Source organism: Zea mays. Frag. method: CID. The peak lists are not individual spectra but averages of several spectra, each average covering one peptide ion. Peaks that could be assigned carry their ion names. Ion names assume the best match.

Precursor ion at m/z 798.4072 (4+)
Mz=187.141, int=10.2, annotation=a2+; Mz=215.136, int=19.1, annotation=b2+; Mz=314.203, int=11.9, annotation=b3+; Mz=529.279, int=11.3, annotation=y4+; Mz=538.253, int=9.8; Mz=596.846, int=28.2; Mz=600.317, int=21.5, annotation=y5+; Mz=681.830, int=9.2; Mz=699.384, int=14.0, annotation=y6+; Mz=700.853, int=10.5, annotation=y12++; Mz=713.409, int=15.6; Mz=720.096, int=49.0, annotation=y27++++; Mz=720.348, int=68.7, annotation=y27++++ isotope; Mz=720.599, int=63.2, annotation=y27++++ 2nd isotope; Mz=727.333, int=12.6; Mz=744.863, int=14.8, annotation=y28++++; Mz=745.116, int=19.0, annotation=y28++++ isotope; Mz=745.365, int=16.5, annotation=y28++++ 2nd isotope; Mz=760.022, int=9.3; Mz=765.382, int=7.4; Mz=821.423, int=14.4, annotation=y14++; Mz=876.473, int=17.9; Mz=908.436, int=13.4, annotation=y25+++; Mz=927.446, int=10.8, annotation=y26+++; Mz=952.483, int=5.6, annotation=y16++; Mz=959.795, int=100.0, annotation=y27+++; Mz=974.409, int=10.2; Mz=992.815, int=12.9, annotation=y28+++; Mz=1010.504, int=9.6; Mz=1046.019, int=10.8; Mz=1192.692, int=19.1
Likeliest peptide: TLVPGPASGASYADYVLQHHQDALVAAWPR
Estimated probability: 90%
Not ruled out: -
Formula: C145H216N40O42 | Intensity explained: 75% | Bonds covered: 10 of 29 | Residues the ladder does not order: T1-L2, P6-D14, Y15-V16, L17-Q18, H19-L24, A27-R30